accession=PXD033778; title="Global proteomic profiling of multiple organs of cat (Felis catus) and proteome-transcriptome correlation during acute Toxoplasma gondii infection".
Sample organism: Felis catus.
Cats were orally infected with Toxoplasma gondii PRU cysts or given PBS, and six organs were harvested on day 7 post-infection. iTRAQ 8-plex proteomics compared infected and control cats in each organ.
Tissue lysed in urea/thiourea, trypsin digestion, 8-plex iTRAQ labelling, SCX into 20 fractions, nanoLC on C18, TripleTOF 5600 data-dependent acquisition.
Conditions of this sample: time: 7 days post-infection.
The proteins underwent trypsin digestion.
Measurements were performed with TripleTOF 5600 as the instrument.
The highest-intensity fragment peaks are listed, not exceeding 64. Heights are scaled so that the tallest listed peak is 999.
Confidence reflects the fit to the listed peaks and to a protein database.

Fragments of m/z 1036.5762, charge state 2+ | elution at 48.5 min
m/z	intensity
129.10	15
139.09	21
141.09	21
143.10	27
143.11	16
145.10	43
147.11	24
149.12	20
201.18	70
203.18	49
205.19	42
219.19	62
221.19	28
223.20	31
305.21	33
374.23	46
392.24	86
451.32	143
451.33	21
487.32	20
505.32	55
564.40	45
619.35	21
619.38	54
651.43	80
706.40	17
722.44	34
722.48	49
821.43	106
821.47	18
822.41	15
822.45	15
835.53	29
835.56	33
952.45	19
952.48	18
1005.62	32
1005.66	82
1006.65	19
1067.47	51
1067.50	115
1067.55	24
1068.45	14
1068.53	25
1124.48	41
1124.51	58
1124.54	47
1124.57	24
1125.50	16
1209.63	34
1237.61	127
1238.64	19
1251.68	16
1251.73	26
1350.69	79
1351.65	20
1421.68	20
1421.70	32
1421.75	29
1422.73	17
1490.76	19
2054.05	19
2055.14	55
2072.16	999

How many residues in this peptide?
It has 14 residues.

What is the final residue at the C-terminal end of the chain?
Lysine (K)

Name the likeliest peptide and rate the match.
* (itraq8)-SLNSDMDGILASLK(itraq8): secure, 99%

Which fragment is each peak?
392.24 is b1+, 451.32 is y1+, 487.32 is b2-H2O+, 505.32 is b2+, 564.40 is y2+, 619.38 is b3+, 651.43 is y3+, 706.40 is b4+, 722.48 is y4+, 821.43 is b5+, 835.56 is y5+, 952.48 is b6+, 1005.66 is y7+, 1067.50 is b7+, 1124.51 is b8+, 1237.61 is b9+, 1251.73 is y9+, 1350.69 is b10+, 1421.75 is b11+, 1490.76 is b12-H2O+, 2072.16 is prec+

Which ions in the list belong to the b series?
b1, b2, b3, b4, b5, b6, b7, b8, b9, b10 and b11.